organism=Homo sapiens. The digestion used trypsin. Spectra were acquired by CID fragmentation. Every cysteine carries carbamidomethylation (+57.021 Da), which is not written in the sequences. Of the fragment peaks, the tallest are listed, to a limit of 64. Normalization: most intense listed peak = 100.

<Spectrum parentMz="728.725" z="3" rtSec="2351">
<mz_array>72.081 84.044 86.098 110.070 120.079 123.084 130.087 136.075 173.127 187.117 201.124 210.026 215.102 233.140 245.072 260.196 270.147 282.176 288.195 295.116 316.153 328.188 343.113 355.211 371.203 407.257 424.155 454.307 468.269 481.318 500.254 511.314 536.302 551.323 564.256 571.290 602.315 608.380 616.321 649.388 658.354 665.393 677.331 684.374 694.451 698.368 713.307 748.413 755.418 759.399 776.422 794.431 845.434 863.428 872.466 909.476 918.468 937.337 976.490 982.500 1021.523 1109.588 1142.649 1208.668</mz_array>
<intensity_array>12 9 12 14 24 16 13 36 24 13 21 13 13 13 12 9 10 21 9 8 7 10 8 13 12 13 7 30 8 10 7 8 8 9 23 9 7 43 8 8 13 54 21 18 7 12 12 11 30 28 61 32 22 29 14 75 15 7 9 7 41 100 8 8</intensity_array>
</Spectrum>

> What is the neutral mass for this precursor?
2183.153 Da. Working: subtract the proton mass 1.00728 from the m/z, then multiply by 3.

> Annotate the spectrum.
260.20 -> y2; 454.31 -> y4; 511.31 -> y5; 608.38 -> y6; 665.39 -> y7; 794.43 -> y8; 909.48 -> y9; 1109.59 -> y11; 1208.67 -> y12; 201.12 -> b2; 863.43 -> b8; 130.09 -> y1-NH3; 776.42 -> y8-H2O; 282.18 -> b3-H2O; 551.32 -> b6-H2O; 845.43 -> b8-H2O; 173.13 -> a2; 270.15 -> int PAT; 316.15 -> int SLD; 677.33 -> int PATFM[+15.9949]L; 72.08 -> immonium V; 84.04 -> immonium E-H2O; 86.10 -> immonium L/I; 120.08 -> immonium F

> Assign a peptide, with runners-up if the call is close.
LSVPATFM[+15.9949]LVSLDEGPGPPIK
Confidence: 99%

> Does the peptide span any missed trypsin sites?
No missed cleavages.

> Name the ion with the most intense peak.
For m/z 1109.588, the assignment is y11: the last 11 residues (SLDEGPGPPIK), charge 1+.